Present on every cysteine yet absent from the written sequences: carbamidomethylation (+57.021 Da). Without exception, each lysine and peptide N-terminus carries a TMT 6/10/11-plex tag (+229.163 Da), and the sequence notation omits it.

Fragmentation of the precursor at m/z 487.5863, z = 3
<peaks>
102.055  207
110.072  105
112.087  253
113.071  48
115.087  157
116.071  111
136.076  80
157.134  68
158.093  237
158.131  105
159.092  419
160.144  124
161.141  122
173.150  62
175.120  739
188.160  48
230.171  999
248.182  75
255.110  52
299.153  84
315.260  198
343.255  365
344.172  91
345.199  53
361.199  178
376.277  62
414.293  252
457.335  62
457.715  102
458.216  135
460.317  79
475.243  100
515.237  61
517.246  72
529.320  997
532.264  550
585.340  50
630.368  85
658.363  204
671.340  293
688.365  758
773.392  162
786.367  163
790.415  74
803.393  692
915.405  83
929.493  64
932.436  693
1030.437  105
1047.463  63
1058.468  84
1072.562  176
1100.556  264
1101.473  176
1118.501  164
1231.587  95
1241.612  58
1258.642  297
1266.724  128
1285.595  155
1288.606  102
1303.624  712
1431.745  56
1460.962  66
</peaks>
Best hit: IADEDRGNWR (confidence 99%)
Error: -0.0 ppm; Protein: Eukaryotic translation initiation factor 3 subunit A (EIF3A, Q14152); Protein positions: 1001-1010; Neutral mass: 1459.737 Da; Order not fixed by the main ion series: none
What each peak is: {"102.055": "Imm-E", "112.087": "Imm-R-NH3", "158.093": "y1-NH3", "159.092": "Imm-W", "175.120": "y1", "230.171": "intact tag", "315.260": "a1", "343.255": "b1", "344.172": "y2-NH3", "361.199": "y2", "414.293": "b2", "457.715": "y7-H2O 2+", "458.216": "y3-NH3", "475.243": "y3", "515.237": "y4-NH3", "529.320": "b3", "532.264": "y4", "630.368": "a4", "658.363": "b4", "671.340": "y5-NH3", "688.365": "y5", "773.392": "b5", "786.367": "y6-NH3", "803.393": "y6", "915.405": "y7-NH3", "929.493": "b6", "932.436": "y7", "1030.437": "y8-NH3", "1047.463": "y8", "1072.562": "a8", "1100.556": "b8", "1101.473": "y9-NH3", "1118.501": "y9"}

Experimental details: The sample was obtained from Homo sapiens. Sample conditions: strain: iPSC line with NKX2-1 GFP and SFTPC tdTomato reporters; material: iPSC-derived alveolar epithelial type 2 cells; genotype: doxycycline-inducible KRAS G12D in AAVS1; extract: whole proteome; tmt mix: doxycycline vs vehicle. Proteolysis was carried out with trypsin. Tandem mass spectra were obtained on Q Exactive HF-X. The peak lists were processed by MaxQuant, which moves fragments of known charge to their 1+ m/z.